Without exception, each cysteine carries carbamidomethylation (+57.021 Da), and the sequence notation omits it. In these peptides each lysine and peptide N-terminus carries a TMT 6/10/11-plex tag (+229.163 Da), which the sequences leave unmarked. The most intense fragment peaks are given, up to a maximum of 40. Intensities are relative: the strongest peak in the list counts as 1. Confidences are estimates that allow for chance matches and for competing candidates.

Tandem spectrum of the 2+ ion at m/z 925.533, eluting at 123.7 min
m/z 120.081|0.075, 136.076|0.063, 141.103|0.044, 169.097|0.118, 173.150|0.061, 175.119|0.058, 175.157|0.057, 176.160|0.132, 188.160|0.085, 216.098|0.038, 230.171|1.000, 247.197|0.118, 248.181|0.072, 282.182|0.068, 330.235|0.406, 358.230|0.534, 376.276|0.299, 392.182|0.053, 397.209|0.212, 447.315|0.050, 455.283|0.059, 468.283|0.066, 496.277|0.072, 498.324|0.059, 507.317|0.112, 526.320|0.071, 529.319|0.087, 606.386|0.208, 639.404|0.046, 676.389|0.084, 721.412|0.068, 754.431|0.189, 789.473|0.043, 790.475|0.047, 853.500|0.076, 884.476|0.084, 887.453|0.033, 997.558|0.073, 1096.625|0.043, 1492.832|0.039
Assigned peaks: 376.276: y1 +K | 507.317: y2 +M | 606.386: y3 +V | 721.412: y4 +D | 884.476: y5 +Y | 997.558: y6 +L | 1096.625: y7 +V | 1492.832: y11 | 358.230: b1 +Q | 455.283: b2 +P | 526.320: b3 +A | 639.404: b4 +L | 754.431: b5 +D | 853.500: b6 +V | 330.235: a1 | 498.324: a3 | 141.103: int(PA-CO) | 169.097: int(PA) | 282.182: int(PAL) | 392.182: int(LYD) | 397.209: int(PALD) | 496.277: int(PALDV) | 136.076: imm(Y) | 230.171: tag ion
Likeliest peptide: QPALDVLYDVMK (almost certain)
Matched intensity: 78%
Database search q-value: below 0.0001
Protein: Eukaryotic translation initiation factor 3 subunit A (Eif3a, P23116)
Species: Mus musculus
Observed mass: 1849.051 Da

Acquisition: The sample material stems from Mus musculus. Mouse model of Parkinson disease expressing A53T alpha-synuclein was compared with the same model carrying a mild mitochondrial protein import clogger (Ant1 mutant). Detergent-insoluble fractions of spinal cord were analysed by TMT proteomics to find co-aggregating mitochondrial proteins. Sample details: material: spinal cord, Triton X-100 insoluble fraction; extract: 0.5% Triton X-100 insoluble fraction. Peptides were generated by digestion with trypsin. The instrument in this experiment was Orbitrap Fusion Lumos.